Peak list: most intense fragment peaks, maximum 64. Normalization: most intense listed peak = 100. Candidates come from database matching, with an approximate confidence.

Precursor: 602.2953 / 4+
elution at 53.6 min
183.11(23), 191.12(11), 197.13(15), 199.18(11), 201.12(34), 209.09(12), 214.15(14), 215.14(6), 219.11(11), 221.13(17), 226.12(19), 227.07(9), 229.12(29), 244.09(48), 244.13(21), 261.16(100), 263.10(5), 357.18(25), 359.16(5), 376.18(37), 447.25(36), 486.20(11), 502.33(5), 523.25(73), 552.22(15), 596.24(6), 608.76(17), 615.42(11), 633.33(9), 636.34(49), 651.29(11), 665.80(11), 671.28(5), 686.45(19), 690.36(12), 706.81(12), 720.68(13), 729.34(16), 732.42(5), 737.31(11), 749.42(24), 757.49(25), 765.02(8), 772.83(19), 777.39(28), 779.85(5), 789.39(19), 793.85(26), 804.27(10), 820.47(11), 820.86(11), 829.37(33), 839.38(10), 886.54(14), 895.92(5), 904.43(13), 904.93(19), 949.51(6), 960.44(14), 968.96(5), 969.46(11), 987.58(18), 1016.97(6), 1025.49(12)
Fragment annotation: 201.12 a2, 229.12 b2, 244.09 DQ internal, 244.13 y2-NH3, 261.16 y2, 263.10 FD internal, 357.18 b3, 359.16 y3-NH3, 376.18 y3, 523.25 y4, 608.76 b10++, 636.34 y5, 729.34 b12++, 749.42 y6, 765.02 y19+++, 793.85 b13++, 820.47 y7, 820.86 b14-NH3++, 829.37 b14++, 895.92 y15-NH3++, 904.43 y15++, 904.93 y15++ M+1, 949.51 y8, 960.44 y16-NH3++, 968.96 y16++, 969.46 y16++ M+1, 1016.97 y17-NH3++, 1025.49 y17++
Candidate: IDQLESDHQQIQEALIFDNK, carrying a sodium ion in place of a proton (+21.982 Da) at an undetermined site (0.90)
Measured neutral mass: 2405.152 Da

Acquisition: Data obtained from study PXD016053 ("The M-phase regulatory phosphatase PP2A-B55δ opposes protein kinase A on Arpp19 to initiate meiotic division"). Taxonomy: Xenopus laevis. The enzyme used for digestion was trypsin. Acquisition instrument: Q Exactive Plus.